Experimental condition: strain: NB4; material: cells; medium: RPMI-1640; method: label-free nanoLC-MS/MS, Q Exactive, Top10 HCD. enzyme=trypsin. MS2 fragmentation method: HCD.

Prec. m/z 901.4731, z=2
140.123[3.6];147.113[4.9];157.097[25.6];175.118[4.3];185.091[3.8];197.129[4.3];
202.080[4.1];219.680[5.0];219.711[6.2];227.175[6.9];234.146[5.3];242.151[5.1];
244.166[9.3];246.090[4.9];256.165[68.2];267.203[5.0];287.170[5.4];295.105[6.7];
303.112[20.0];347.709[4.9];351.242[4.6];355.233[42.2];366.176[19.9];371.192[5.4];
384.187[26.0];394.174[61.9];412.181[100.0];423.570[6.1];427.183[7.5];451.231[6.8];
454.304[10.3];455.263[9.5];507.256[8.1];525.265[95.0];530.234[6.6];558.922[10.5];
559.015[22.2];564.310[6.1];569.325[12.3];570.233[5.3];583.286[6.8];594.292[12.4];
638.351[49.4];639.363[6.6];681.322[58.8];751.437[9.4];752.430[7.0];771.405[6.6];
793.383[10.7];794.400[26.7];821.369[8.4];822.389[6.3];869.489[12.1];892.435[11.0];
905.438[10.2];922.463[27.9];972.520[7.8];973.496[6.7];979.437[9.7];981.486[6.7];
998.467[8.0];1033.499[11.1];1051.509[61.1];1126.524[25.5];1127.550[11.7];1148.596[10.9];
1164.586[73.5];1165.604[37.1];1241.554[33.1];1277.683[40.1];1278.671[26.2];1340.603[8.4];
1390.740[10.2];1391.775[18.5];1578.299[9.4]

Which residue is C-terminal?
That is lysine (K).

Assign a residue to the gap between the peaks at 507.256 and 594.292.
gap=87.036; residue=serine (S); residue mass=87.032

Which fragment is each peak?
147.113 y1, 234.146 y2, 394.174 y3, 507.256 y4, 594.292 y5, 681.322 y6, 794.400 y7, 922.463 y8, 1051.509 y9, 1164.586 y10, 1277.683 y11, 1390.740 y12, 412.181 b4, 525.265 b5, 638.351 b6, 751.437 b7, 905.438 y8-NH3, 1033.499 y9-H2O, 295.105 b3-H2O, 1278.671 b12-NH3, 384.187 a4, 202.080 int NS, 227.175 int LL, 242.151 int QI, 371.192 int LEQ

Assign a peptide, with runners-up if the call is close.
#1 [Gln->pyro-Glu]-QNSVLLLEQISSLC[Carbamidomethyl]SK, probability 99%

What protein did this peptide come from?
Mdm2-binding protein (MTBP, Q96DY7), residues 334 to 349.